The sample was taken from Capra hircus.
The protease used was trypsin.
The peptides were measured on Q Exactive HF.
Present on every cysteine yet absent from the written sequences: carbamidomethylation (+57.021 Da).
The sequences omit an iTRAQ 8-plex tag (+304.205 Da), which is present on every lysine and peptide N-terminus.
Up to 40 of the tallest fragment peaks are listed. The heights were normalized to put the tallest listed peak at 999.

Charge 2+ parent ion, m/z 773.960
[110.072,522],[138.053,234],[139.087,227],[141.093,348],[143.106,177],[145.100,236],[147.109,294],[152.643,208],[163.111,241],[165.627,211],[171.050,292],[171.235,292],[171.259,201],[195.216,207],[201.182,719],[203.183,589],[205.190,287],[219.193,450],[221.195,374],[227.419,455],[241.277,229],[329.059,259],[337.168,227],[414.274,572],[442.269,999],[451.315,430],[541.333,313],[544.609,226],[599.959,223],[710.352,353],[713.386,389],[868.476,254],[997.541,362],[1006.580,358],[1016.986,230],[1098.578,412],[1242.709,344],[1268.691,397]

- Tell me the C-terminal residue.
  Lysine, K.

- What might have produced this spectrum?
  HVGDLGNVK (confidence 0.98)

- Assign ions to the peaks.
  imm(H) = 110.072, a1+ = 414.274, b1+ = 442.269, y1+ = 451.315, b2+ = 541.333, b4+ = 713.386, b7+ = 997.541, y7+ = 1006.580

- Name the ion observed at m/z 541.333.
  The peak at m/z 541.333 is assigned to b2+, which represents the first 2 residues (HV), charge 1+.

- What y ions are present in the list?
  y1 and y7.